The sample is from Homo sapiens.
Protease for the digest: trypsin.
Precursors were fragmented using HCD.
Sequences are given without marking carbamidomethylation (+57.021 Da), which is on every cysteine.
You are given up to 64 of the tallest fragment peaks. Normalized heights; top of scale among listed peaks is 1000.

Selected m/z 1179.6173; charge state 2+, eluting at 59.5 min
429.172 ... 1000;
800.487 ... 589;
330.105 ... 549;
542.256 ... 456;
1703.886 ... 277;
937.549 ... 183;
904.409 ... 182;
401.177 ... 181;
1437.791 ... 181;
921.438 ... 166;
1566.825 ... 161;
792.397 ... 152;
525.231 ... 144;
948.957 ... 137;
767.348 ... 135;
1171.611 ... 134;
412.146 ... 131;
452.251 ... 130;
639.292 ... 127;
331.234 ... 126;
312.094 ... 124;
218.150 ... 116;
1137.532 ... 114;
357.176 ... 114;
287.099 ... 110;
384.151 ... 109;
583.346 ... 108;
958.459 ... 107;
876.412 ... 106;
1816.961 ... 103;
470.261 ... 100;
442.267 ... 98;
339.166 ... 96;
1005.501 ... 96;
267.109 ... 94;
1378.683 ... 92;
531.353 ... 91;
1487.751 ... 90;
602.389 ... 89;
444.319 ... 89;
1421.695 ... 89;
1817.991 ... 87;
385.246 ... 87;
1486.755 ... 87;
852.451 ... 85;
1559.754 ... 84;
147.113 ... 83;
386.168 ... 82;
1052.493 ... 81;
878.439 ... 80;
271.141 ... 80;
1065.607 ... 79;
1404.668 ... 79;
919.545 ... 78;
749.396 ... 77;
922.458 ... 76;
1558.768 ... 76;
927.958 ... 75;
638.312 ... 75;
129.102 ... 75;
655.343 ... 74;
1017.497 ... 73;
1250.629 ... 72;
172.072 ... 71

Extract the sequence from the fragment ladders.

The precursor at m/z 1179.6173 with charge 2+ has a neutral mass of 2357.220 Da.

y ions in order from the C-terminus, measured from water plus a proton (19.018):
y1 147.113: +128.095 = K
y2 218.150: +71.037 = A
y3 331.234: +113.084 = L/I
y4 444.319: +113.085 = L/I
y5 531.353: +87.034 = S
y6 602.389: +71.036 = A
y8 800.487: +198.098 = a gap, perhaps P + T
y9 937.549: +137.062 = H
y10 1065.607: +128.058 = Q
y 1437.791: +372.184 = an open gap
y 1566.825: +129.034 = E
y 1703.886: +137.061 = H
y 1816.961: +113.075 = L/I
Beyond the last y ion, up to the whole peptide (MH+): 541.27 = an open gap

The b-ion series, read from the N-terminus, with a start of 1.007 (one proton):
b 330.105: +329.098 = an open gap
b 429.172: +99.067 = V
b 542.256: +113.084 = L/I
b 655.343: +113.087 = L/I
b 792.397: +137.054 = H
b 921.438: +129.041 = E
b 1052.493: +131.055 = M
b 1421.695: +369.202 = an open gap

The complement of y 1065.607 lies 241.13 from b 1052.493: a gap, perhaps L/I + Q

Result: {329.098}VLLHEM{241.13}QH{198.098}ASLLAK, incomplete where a mass is shown. Leu and Ile weigh the same, so both are written L.

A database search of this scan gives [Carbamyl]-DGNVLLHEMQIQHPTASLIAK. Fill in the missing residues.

[Carbamyl]-DGN accounts for the 329.098 gap (calc. 329.097).
QI accounts for the 241.13 gap (calc. 241.143).
PT accounts for the 198.098 gap (calc. 198.100).
Whole peptide: calculated 2357.216 Da, measured 2357.220.

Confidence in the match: 0.99
Assigned peaks: b4 = 429.172 | y8 = 800.487 | b3 = 330.105 | b5 = 542.256 | y15 = 1703.886 | y9 = 937.549 | b8-NH3 = 904.409 | a4 = 401.177 | y13 = 1437.791 | b8 = 921.438 | y14 = 1566.825 | b7 = 792.397 | b5-NH3 = 525.231 | b17-H2O(2+) = 948.957 | b4-NH3 = 412.146 | y3 = 331.234 | b3-H2O = 312.094 | y2 = 218.150 | PTAS internal = 357.176 | PTASLI internal = 583.346 | y16 = 1816.961 | PTASL internal = 470.261 | b18-H2O(2+) = 1005.501 | HE internal = 267.109 | y5 = 531.353 | y6 = 602.389 | y4 = 444.319 | b12 = 1421.695 | ASLI internal = 385.246 | y15(2+) = 852.451 | y1 = 147.113 | b9 = 1052.493 | GNV internal = 271.141 | y10 = 1065.607 | b12-NH3 = 1404.668 | y9-H2O = 919.545 | b6-NH3 = 638.312 | y1-H2O = 129.102 | b6 = 655.343 | GN internal = 172.072